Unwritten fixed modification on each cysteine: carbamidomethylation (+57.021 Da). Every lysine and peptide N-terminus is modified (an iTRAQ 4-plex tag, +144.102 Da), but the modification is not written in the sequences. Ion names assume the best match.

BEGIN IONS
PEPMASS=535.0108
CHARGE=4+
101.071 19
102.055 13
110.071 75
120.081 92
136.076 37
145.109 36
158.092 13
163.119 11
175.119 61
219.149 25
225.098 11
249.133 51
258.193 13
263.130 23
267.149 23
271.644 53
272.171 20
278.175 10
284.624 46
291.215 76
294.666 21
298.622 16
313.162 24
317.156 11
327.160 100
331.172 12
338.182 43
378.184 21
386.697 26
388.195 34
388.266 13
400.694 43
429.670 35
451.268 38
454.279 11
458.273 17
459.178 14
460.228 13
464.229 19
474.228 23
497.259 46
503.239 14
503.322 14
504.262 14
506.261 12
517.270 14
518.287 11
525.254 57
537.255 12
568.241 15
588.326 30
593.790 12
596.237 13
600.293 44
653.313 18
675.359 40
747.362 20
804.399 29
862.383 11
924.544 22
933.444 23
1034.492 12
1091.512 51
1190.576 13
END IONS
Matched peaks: 175.119 (y1); 338.182 (y2); 451.268 (y3); 588.326 (y4); 294.666 (y4 2+); 675.359 (y5); 804.399 (y6); 933.444 (y7); 1034.492 (y8); 1091.512 (y9); 1190.576 (y10); 331.172 (b2); 388.195 (b3); 525.254 (b4); 263.130 (b4 2+); 653.313 (b5); 327.160 (b5 2+); 400.694 (b6 2+); 474.228 (b7 2+); 158.092 (y1-NH3); 537.255 (y9-H2O 2+); 313.162 (b2-H2O); 593.790 (b10-H2O 2+); 497.259 (a4); 225.098 (internal-SH); 101.071 (imm(Q)); 102.055 (imm(E)); 110.071 (imm(H)); 120.081 (imm(F)); 136.076 (imm(Y)); 145.109 (cleaved tag)
Likeliest peptide: GEGHQFFVGTEESHIYR (firm, 99%)
Calculated mass: 2136.0147 Da; Precursor error: -0.3 ppm; Share of listed intensity explained: 59%; Backbone bonds with an ion: 15 of 16; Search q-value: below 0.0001; Taxon: Mus musculus; Precursor neutral mass: 2136.014 Da; Order not fixed by the main ion series: G1-E2

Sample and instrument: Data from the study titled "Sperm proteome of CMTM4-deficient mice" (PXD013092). Origin (species): Mus musculus. Conditions of this sample: material: sperm; itraq mix: Cmtm4 knockout and wild type. Digest: trypsin. The instrument was Q Exactive.